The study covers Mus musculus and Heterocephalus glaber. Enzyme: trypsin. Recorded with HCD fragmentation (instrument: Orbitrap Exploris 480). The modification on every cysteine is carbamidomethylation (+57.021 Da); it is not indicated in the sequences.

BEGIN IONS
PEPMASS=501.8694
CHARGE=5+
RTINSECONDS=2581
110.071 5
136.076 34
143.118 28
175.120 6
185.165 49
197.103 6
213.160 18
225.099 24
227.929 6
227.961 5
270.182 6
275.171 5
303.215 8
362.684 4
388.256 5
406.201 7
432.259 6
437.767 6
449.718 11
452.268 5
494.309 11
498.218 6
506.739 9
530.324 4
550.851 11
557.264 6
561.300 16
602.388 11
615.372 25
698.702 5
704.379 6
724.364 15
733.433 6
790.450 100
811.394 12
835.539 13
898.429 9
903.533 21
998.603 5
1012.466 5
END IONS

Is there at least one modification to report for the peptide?
No, there is none to report.

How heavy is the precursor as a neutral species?
The calculation (m/z − 1.00728) × 5 returns 2504.311 Da.

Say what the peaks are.
  175.120 y(1)
  303.215 y(2)
  432.259 y(3)
  561.300 y(4)
  724.364 y(5)
  362.684 y(5)^2
  811.394 y(6)
  406.201 y(6)^2
  898.429 y(7)
  449.718 y(7)^2
  1012.466 y(8)
  506.739 y(8)^2
  557.264 y(9)^2
  704.379 y(17)^3
  437.767 b(8)^2
  494.309 b(9)^2
  550.851 b(10)^2
  615.372 b(11)^2
  143.118 a(2)
  197.103 internal-SH-CO
  225.099 internal-SH
  110.071 imm. H
  136.076 imm. Y

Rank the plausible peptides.
1. GISHPIRLILEYTNSSYEEKR (confidence 0.99)

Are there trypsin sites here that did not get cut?
2 missed: after R7 and K20.

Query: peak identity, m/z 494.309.
The ion observed at m/z 494.309 is b(9)^2. It represents the first 9 residues (GISHPIRLI), charge 2+.

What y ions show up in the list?
y1, y2, y3, y4, y5, y6, y7, y8, y9 and y17.